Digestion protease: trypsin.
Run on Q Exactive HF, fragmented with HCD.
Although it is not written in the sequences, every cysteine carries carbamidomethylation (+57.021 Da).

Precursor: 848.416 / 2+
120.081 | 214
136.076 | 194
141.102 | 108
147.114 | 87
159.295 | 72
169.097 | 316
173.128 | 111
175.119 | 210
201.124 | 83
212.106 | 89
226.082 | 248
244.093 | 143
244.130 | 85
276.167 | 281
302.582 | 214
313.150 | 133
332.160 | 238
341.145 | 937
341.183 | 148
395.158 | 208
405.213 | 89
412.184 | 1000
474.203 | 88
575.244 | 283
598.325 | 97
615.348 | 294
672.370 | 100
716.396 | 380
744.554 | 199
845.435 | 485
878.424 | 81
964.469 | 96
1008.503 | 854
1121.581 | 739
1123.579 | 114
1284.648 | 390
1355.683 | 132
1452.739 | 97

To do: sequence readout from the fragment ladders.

Converting the precursor at m/z 848.416 (2+) to neutral mass gives 1694.817 Da.

y series read C-terminus first; origin at water plus a proton (19.018):
y1 175.119: +156.101 = R
y2 276.167: +101.048 = T
y3 405.213: +129.046 = E
y5 615.348: +210.135 = possibly L/I + P
y6 716.396: +101.048 = T
y7 845.435: +129.039 = E
y8 1008.503: +163.068 = Y
y9 1121.581: +113.078 = L/I
y10 1284.648: +163.067 = Y
y11 1355.683: +71.035 = A
y12 1452.739: +97.056 = P
Step from the final y ion to the whole peptide (MH+): 243.09 = possibly D + Q, or E + N, or G + W

b ions read from the N-terminal end; the starting point is a proton (1.007):
b2 244.093: +243.086 = possibly D + Q, or E + N, or G + W
b3 341.145: +97.052 = P
b4 412.184: +71.039 = A
b5 575.244: +163.060 = Y

Combined: [gap 243.086]PAYLYET[gap 210.135]ETR. These steps give only the mass of each gap. Mass does not tell L from I, so L stands for either.

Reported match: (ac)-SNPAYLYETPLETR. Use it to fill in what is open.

(ac)-SN accounts for the 243.086 gap (calc. 243.086).
PL accounts for the 210.135 gap (calc. 210.137).
The peptide's calculated mass is 1694.815 Da.

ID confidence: 0.99
Matched peaks:
| m/z | ion |
|---|---|
| 136.076 | imm(Y) |
| 141.102 | internal PA-CO |
| 169.097 | internal PA |
| 175.119 | y1 |
| 226.082 | b2-H2O |
| 244.093 | b2 |
| 276.167 | y2 |
| 313.150 | a3 |
| 332.160 | internal PAY |
| 341.145 | b3 |
| 395.158 | b4-NH3 |
| 405.213 | y3 |
| 412.184 | b4 |
| 575.244 | b5 |
| 598.325 | y5-NH3 |
| 615.348 | y5 |
| 716.396 | y6 |
| 845.435 | y7 |
| 1008.503 | y8 |
| 1121.581 | y9 |
| 1284.648 | y10 |
| 1355.683 | y11 |
| 1452.739 | y12 |